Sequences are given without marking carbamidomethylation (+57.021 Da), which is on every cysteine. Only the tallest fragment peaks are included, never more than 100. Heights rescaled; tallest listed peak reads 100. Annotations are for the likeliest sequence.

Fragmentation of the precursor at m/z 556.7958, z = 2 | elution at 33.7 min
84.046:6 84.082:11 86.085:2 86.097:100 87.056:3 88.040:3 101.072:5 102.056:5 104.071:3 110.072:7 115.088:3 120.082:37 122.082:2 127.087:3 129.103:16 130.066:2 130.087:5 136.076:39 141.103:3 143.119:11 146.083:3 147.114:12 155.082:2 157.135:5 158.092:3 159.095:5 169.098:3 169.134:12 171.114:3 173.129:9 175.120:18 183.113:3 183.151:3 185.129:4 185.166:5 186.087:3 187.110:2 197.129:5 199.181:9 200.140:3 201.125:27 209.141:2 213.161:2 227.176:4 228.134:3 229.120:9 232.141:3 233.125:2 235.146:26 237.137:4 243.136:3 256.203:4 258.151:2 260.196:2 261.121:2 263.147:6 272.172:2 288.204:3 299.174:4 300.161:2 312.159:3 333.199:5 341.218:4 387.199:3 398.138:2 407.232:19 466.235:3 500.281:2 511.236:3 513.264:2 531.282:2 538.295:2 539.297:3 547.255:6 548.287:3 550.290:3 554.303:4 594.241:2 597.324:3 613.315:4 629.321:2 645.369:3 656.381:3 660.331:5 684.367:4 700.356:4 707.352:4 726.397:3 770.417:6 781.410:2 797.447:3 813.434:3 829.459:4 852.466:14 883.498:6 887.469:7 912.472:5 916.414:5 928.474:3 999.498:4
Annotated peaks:
- y1+, 175.12
- y2+, 232.14
- y5+, 613.32
- y6+, 726.40
- y8+, 912.47
- y9+, 999.50
- b2+, 201.13
- b3+, 258.15
- b5+, 500.28
- y1-NH3+, 158.09
- b2-H2O+, 183.11
- a2+, 173.13
- p-NH3++, 548.29
- imm(L/I), 86.10
- imm(F), 120.08
First choice: ISGQ[Deamidated]LFFSGR (leaning)
Precursor neutral mass: 1111.577 Da

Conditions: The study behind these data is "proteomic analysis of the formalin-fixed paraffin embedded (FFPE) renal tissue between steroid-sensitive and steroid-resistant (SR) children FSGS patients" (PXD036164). Species: Homo sapiens. Experimental condition: material: kidney biopsy, formalin-fixed paraffin-embedded; clinical group: focal segmental glomerulosclerosis (children). enzyme=trypsin. Acquired on Q Exactive HF with HCD.